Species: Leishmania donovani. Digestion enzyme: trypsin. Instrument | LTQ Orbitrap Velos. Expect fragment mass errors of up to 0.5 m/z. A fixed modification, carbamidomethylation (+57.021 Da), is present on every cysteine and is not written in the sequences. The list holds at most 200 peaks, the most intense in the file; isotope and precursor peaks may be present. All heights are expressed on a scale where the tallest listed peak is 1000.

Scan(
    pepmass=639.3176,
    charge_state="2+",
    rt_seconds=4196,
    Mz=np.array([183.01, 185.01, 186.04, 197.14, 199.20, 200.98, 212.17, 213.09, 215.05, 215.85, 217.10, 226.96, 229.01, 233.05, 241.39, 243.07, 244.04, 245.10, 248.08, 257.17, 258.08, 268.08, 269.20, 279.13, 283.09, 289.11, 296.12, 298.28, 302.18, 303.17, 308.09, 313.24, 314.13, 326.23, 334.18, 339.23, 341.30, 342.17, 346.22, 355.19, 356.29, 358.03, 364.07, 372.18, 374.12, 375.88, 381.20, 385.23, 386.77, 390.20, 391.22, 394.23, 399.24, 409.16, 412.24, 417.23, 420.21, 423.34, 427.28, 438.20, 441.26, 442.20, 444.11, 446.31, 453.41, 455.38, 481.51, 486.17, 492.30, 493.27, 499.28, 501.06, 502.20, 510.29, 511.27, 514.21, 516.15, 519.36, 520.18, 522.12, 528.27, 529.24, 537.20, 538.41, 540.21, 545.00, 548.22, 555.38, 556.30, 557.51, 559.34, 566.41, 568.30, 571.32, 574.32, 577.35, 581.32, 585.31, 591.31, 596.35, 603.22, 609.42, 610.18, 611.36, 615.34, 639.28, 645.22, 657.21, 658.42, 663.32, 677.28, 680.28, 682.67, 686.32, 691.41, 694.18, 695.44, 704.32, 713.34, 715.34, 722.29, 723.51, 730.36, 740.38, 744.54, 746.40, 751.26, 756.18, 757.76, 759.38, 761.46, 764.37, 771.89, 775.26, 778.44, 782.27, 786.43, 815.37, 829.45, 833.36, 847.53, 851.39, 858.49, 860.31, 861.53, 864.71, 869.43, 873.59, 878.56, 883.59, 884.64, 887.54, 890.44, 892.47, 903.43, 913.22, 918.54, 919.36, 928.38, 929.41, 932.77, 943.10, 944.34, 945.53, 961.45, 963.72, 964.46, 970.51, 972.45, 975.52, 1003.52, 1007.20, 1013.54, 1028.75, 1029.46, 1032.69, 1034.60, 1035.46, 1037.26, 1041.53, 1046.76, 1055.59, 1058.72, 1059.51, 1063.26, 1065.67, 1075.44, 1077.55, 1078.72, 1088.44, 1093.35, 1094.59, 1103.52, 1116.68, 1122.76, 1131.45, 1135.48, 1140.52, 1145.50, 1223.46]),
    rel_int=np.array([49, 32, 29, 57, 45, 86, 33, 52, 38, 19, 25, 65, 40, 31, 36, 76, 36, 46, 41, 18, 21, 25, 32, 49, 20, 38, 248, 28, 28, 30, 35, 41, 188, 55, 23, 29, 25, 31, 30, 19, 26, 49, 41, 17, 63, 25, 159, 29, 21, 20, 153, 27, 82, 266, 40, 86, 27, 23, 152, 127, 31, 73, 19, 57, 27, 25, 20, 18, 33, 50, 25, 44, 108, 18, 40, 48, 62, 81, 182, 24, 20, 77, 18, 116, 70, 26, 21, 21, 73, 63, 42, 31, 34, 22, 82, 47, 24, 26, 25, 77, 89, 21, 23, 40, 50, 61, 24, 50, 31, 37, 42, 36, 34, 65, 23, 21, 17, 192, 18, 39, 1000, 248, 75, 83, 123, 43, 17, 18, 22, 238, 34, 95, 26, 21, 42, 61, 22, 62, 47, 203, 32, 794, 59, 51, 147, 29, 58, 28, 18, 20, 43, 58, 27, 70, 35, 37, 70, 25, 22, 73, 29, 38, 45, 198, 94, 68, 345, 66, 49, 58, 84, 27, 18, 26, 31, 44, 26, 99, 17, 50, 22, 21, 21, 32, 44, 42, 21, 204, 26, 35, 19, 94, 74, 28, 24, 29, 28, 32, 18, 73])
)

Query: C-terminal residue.
R = arginine.

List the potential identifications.
EALLETTETDR
Match probability: 99%
Other candidates: nothing close

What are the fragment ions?
b2 200.98; b3-H2O 296.12; b3 314.13; y3 391.22; a4 399.24; b4-H2O 409.16; y7-H2O^2 417.23; b4 427.28; y4-H2O 502.20; y4 520.18; b5 556.30; y5-H2O 603.22; y6-H2O 704.32; y6 722.29; b7-H2O 740.38; y7-H2O 833.36; y7 851.39; b8-H2O 869.43; b8 887.54; y8 964.46; b9-H2O 970.51; y9-H2O 1059.51; y9 1077.55; y9 13C 1078.72; b10 1103.52

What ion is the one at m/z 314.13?
The m/z 314.13 peak is b3, meaning the first 3 residues (EAL), charge 1+.

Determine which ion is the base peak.
The m/z 722.29 peak is y6, meaning the last 6 residues (TTETDR), charge 1+.

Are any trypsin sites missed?
Zero missed sites.

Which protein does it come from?
Hypothetical_protein_conserved (CGC20_10175, A0A3S7X729), residues 356 to 366.